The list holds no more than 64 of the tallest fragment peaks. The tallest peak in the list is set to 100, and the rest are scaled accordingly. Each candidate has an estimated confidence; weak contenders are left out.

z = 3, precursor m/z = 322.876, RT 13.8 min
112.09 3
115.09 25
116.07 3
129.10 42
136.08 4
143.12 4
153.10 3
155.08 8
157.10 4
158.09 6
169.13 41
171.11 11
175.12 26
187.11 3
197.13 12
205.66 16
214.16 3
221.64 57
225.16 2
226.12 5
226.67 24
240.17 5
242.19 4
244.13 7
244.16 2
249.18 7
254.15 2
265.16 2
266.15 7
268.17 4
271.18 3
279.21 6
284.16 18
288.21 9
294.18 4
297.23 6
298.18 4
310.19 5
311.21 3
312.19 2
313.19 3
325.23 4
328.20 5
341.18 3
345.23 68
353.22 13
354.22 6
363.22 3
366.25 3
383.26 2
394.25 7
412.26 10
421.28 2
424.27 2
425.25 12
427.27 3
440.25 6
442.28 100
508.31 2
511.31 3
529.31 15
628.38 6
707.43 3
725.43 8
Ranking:
* LKPVSPGLR: 99%
Formula: C44H79N13O11 | Theoretical neutral mass: 965.6022 Da | Bonds covered: 8 of 8 | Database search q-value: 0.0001 | Source protein: Large ribosomal subunit protein uL2m (RML2, P32611) | Location: 96-104 | Residues whose order the peaks leave open: none
Ions assigned:
175.12 y1
288.21 y2
345.23 y3
442.28 y4
221.64 y4^2
529.31 y5
265.16 y5^2
628.38 y6
725.43 y7
363.22 y7^2
427.27 y8^2
242.19 b2
158.09 y1-NH3
271.18 y2-NH3
328.20 y3-NH3
424.27 y4-H2O
425.25 y4-NH3
511.31 y5-H2O
707.43 y7-H2O
354.22 y7-H2O^2
225.16 b2-NH3
421.28 b4-NH3
508.31 b5-NH3
143.12 internal GL-CO
155.08 internal PG
169.13 internal PV-CO
171.11 internal GL
187.11 internal VS
197.13 internal PV
266.15 internal PVS-H2O
268.17 internal PGL
284.16 internal PVS
325.23 internal KPV
341.18 internal VSPG
412.26 internal KPVS
112.09 immonium R-NH3

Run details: The material is from Saccharomyces cerevisiae. Peptides were generated by digestion with trypsin. Fragment ions were generated by HCD.